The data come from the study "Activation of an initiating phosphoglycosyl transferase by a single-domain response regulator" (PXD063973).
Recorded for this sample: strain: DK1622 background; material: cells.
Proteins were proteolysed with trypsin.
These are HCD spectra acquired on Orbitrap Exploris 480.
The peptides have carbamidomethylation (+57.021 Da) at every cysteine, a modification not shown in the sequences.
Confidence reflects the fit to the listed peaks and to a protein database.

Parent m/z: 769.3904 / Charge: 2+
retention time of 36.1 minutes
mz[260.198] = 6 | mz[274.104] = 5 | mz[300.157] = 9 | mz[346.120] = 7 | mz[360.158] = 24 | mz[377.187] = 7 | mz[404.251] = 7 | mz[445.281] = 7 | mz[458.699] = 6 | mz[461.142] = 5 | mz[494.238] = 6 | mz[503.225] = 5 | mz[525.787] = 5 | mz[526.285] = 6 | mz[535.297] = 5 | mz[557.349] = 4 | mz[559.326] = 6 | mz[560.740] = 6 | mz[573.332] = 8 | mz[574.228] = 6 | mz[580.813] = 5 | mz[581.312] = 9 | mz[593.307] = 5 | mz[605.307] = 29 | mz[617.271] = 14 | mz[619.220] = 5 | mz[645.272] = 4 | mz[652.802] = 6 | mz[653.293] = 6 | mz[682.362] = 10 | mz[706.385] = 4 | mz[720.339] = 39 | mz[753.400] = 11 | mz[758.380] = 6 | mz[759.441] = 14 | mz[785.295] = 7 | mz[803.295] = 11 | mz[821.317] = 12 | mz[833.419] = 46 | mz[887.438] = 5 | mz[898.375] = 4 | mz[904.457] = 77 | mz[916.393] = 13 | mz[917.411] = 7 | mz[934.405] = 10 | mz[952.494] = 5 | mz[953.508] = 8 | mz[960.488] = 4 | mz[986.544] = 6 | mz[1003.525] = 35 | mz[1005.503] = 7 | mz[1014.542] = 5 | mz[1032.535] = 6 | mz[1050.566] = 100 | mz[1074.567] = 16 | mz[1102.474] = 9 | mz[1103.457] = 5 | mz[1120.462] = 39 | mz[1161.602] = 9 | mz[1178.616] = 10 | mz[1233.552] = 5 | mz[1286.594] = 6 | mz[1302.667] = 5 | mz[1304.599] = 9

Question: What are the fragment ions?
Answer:
m/z 404.25: y4+
m/z 535.30: y5+ +M
m/z 682.36: y6+ +F
m/z 753.40: y7+ +A
m/z 953.51: y9+ +SL
m/z 1050.57: y10+ +P
m/z 525.79: y10++
m/z 1178.62: y11+ +Q
m/z 360.16: b3+ +DML
m/z 1161.60: y11-NH3+
m/z 580.81: y11-H2O++
m/z 581.31: y11-NH3++
m/z 526.29: y10++ 13C

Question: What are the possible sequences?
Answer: DMLQPSLAFMSAVK
Confidence in the match: 0.99

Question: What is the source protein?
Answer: Adventurous gliding motility protein AgmK (agmK, Q1D2V1), residues 1123 to 1136.

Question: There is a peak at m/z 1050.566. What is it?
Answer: For m/z 1050.566, the assignment is y10+: the last 10 residues (PSLAFMSAVK), charge 1+.

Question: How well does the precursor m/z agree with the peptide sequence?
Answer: m/z (calc) = 769.3913; error = -1.2 ppm.